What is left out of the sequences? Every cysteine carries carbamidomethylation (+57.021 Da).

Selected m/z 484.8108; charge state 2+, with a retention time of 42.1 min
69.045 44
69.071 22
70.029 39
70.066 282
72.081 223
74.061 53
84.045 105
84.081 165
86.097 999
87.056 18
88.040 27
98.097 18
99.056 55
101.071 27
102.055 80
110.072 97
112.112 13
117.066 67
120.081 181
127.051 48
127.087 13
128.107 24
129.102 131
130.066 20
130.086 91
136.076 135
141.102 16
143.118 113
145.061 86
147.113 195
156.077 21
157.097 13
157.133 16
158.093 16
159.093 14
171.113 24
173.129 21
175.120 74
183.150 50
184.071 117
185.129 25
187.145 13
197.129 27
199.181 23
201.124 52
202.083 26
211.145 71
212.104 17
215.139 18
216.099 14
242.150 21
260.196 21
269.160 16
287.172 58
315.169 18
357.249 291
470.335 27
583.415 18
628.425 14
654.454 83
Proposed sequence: GSGLALLPLK
ID confidence: 0.99
Modified residues: none
Chemical formula: C45H81N11O12
Calculated mass: 967.6066 Da
Precursor mass error: +0.4 ppm
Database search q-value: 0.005
Source protein: Epiplakin (EPPK1, P58107)
Taxon: Homo sapiens
Measured neutral mass: 967.607 Da
Termini: one end was not made by the enzyme
Fragment ions:
69.045 44 unassigned
69.071 22 unassigned
70.029 39 unassigned
70.066 282 imm. P
72.081 223 unassigned
74.061 53 unassigned
84.045 105 unassigned
84.081 165 imm. K-NH3
86.097 999 imm. L/I
87.056 18 unassigned
88.040 27 unassigned
98.097 18 unassigned
99.056 55 unassigned
101.071 27 unassigned
102.055 80 unassigned
110.072 97 unassigned
112.112 13 unassigned
117.066 67 a2
120.081 181 unassigned
127.051 48 b2-H2O
127.087 13 unassigned
128.107 24 unassigned
129.102 131 y1-H2O
130.066 20 unassigned
130.086 91 y1-NH3
136.076 135 unassigned
141.102 16 unassigned
143.118 113 int GL-CO
145.061 86 b2
147.113 195 y1
156.077 21 unassigned
157.097 13 unassigned
157.133 16 int LA-CO
158.093 16 unassigned
159.093 14 unassigned
171.113 24 int GL
173.129 21 unassigned
175.120 74 unassigned
183.150 50 int LP-CO
184.071 117 b3-H2O
185.129 25 int LA
187.145 13 unassigned
197.129 27 unassigned
199.181 23 unassigned
201.124 52 unassigned
202.083 26 b3
211.145 71 int LP
212.104 17 unassigned
215.139 18 unassigned
216.099 14 unassigned
242.150 21 int GLA
260.196 21 y2
269.160 16 unassigned
287.172 58 a4
315.169 18 b4
357.249 291 y3
470.335 27 y4
583.415 18 y5
628.425 14 unassigned
654.454 83 y6

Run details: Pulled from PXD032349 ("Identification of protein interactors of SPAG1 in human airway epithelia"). Sampled organism(s): Homo sapiens. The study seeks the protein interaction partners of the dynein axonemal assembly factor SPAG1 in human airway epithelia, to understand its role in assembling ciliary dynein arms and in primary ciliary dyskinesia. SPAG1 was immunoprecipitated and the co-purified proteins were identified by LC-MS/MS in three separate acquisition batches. The protease here was trypsin. Instrument: Q Exactive HF; fragmentation: HCD.